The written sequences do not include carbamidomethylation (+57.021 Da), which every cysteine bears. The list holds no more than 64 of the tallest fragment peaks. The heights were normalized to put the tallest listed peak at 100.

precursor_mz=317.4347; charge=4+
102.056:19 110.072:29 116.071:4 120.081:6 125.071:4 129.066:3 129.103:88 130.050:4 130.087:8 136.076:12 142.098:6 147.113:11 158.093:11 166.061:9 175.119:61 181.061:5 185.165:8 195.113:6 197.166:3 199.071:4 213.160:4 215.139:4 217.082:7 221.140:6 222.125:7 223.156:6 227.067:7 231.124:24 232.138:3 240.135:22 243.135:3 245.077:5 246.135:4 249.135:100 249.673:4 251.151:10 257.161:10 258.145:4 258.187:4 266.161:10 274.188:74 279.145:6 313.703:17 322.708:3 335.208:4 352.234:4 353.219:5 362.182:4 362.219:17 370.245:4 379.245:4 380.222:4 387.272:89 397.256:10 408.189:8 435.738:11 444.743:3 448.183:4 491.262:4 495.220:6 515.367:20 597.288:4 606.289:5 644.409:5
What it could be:
#1 KHIEDEKLVR (secure)
Modifications: none; Molecular formula: C55H95N17O17; Monoisotopic mass: 1265.7092 Da; Intensity explained: 70%; Protein's organism: Homo sapiens; Order taken from the database: K1-H2
Marked peaks:
| m/z | ion |
|---|---|
| 175.12 | y1 |
| 274.19 | y2 |
| 387.27 | y3 |
| 515.37 | y4 |
| 258.19 | y4++ |
| 644.41 | y5 |
| 322.71 | y5++ |
| 380.22 | y6++ |
| 444.74 | y7++ |
| 266.16 | b2 |
| 379.25 | b3 |
| 158.09 | y1-NH3 |
| 257.16 | y2-NH3 |
| 370.25 | y3-NH3 |
| 249.67 | y4-NH3++ |
| 313.70 | y5-H2O++ |
| 435.74 | y7-H2O++ |
| 249.14 | b2-NH3 |
| 125.07 | b2-NH3++ |
| 362.22 | b3-NH3 |
| 491.26 | b4-NH3 |
| 246.14 | b4-NH3++ |
| 606.29 | b5-NH3 |
| 185.17 | internal LV-CO |
| 213.16 | internal LV |
| 215.14 | internal IE-CO |
| 217.08 | internal ED-CO |
| 223.16 | internal HI-CO |
| 227.07 | internal ED-H2O |
| 240.14 | internal EK-H2O |
| 243.14 | internal IE |
| 245.08 | internal ED |
| 251.15 | internal HI |
| 258.15 | internal EK |
| 495.22 | internal HIED |
| 102.06 | E immonium |
| 110.07 | H immonium |

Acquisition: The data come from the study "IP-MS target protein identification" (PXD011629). enzyme=trypsin. Peptide fragmentation: HCD.